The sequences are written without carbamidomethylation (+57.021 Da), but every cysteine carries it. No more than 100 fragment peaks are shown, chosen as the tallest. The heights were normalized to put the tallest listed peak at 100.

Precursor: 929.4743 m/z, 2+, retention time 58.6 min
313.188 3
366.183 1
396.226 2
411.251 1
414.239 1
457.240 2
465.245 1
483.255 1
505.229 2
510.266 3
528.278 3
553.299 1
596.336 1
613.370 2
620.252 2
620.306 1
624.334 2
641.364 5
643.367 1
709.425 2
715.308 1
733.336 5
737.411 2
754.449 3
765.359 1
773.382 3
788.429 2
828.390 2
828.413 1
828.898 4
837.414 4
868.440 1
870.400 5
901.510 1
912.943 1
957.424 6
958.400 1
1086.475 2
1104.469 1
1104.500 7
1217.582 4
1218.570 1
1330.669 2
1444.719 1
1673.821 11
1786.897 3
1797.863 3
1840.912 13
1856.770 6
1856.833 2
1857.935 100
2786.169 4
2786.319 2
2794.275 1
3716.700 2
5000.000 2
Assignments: 505.229 y4, 620.252 y5 +D, 733.336 y6 +L, 870.400 y7 +H, 957.424 y8 +S, 1104.500 y9 +F, 1217.582 y10 +L, 1330.669 y11 +L, 1444.719 y12 +N, 773.382 y13²⁺ +T, 1673.821 y14 +Q, 837.414 y14²⁺, 1786.897 y15 +I, 313.188 b3 +AIQ, 414.239 b4 +T, 528.278 b5 +N, 641.364 b6 +L, 754.449 b7 +L, 901.510 b8 +F, 1086.475 y9-H2O, 828.413 y14-H2O²⁺, 828.898 y14-NH3²⁺, 396.226 b4-H2O, 510.266 b5-H2O, 624.334 b6-NH3, 613.370 a6, 1857.935 parent, 457.240 internal-IQTN
Potential peptides:
#1 AIQTNLLFSHLDDNEK: firm
Modifications: none; Elemental formula: C81H128N22O28; Precursor error: +3.9 ppm; Stretches of unproven order: D13-K16

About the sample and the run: Sampled organism(s): Adineta vaga. Experimental condition: material: whole animal soluble protein extract. Protease: trypsin. Instrument for these spectra: timsTOF Pro.